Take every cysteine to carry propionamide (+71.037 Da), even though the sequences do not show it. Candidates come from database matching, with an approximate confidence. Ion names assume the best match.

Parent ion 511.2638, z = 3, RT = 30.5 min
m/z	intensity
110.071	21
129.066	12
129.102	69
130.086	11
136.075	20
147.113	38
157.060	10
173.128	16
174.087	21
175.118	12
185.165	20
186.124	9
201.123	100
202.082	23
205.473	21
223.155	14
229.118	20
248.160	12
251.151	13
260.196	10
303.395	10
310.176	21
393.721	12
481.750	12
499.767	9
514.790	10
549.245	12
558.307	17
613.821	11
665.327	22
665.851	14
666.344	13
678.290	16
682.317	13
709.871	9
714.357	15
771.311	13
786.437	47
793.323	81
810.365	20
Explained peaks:
| m/z | ion |
|---|---|
| 147.113 | y1 |
| 248.160 | y2 |
| 786.437 | y8 |
| 393.721 | y8++ |
| 514.790 | y11++ |
| 558.307 | y12++ |
| 665.851 | y14++ |
| 202.082 | b2 |
| 129.102 | y1-H2O |
| 130.086 | y1-NH3 |
| 613.821 | y13-NH3++ |
| 174.087 | a2 |
Suggested sequence: NSSQSGGKPGSSPITK
P(correct): 90%
Modifications: none; Calculated monoisotopic mass: 1530.7638 Da; Matched intensity: 34%; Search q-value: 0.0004; From protein: Mediator of RNA polymerase II transcription subunit 1 (MED1, Q15648); Position in protein: 1145-1160; Species: Homo sapiens; Precursor neutral mass: 1530.770 Da; Order taken from the database: N1-S2, S3-Q4, G6-K8, P9-I14

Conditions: The biological source of the sample is Homo sapiens. Whole-cell lysates of DIPG cells immunoprecipitated with anti-Flag affinity gel, eluates run on SDS-PAGE, Coomassie-stained bands excised, in-gel digested and analysed by LC-MS/MS on a Q Exactive HF; database search against human UniProt at 1% FDR. Experimental condition: material: anti-Flag immunoprecipitate from whole-cell lysate; extract: Flag affinity pull-down, SDS-PAGE gel bands. The peptides result from digestion with trypsin. Recorded with HCD fragmentation (instrument: Q Exactive HF).